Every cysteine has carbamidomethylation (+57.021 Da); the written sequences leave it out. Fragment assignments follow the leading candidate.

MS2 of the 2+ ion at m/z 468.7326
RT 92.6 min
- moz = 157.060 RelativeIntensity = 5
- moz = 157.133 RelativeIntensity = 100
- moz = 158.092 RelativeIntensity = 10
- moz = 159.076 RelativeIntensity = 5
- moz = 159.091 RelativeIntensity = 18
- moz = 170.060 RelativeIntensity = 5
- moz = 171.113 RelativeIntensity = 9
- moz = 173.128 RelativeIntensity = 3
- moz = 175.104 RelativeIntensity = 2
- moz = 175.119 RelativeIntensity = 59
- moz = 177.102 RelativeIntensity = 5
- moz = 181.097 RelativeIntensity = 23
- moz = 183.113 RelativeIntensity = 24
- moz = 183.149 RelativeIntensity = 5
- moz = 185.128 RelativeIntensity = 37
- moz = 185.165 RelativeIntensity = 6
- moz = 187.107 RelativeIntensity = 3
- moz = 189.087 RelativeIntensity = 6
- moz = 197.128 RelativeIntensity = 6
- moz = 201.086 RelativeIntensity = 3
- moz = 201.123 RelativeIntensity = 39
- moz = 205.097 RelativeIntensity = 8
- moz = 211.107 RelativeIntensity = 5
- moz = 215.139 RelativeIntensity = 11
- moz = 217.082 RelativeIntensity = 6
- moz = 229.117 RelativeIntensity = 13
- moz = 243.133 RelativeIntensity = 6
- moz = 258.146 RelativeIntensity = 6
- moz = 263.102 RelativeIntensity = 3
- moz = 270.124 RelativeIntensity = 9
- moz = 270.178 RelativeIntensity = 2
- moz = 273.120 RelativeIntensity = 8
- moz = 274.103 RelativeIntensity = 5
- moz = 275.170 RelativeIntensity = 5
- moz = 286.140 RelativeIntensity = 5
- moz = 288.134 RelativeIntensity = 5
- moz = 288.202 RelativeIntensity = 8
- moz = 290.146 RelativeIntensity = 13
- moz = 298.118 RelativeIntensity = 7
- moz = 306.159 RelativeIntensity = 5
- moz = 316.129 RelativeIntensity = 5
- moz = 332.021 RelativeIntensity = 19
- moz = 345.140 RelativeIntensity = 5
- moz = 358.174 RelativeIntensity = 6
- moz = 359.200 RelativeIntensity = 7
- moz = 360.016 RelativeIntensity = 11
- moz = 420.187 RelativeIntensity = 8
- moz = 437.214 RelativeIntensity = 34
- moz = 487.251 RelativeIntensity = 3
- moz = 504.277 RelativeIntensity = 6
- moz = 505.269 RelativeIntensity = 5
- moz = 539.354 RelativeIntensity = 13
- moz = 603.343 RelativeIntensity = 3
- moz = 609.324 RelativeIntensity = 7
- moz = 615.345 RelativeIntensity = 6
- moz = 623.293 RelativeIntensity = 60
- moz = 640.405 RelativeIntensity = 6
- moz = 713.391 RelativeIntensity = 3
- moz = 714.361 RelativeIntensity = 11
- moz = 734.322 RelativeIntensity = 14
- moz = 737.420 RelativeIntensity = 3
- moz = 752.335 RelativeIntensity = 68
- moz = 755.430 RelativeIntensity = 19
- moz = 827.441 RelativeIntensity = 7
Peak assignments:
| m/z | ion |
|---|---|
| 175.119 | y1 +R |
| 290.146 | y2 +D |
| 437.214 | y3 +F |
| 623.293 | y4 +W |
| 752.335 | y5 +E |
| 185.128 | b2 +AL |
| 158.092 | y1-NH3 |
| 273.120 | y2-NH3 |
| 420.187 | y3-NH3 |
| 734.322 | y5-H2O |
| 157.133 | a2 |
| 215.139 | int LE-CO |
| 243.133 | int LE |
| 263.102 | int FD |
| 288.134 | int EW-CO |
| 298.118 | int EW-H2O |
| 316.129 | int EW |
| 159.091 | immonium W |
Best match: ALEWFDR, 99%
Mods: none | Precursor error: +0.6 ppm | Bonds covered: 5 of 6 | Species: Ruegeria pomeroyi | Order taken from the database: A1-L2
Likely interfering peptide: SADAVLLEVTQQK (3+), giving b2 159.076, b3 274.103, y2 275.170, b4 345.140, y4 504.277, y5 603.343

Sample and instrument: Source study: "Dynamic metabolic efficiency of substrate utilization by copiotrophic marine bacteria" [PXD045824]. Species in the dataset: Alteromonas macleodii and Ruegeria pomeroyi DSS-3. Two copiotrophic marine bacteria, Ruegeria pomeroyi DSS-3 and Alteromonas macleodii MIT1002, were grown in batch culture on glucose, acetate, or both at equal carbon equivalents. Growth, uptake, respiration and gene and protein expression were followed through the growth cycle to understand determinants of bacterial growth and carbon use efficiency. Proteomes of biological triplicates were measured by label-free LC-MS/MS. Sample conditions: strain: DSS-3; material: cells; medium: acetate. Cleavage enzyme: trypsin. The instrument was Orbitrap Fusion.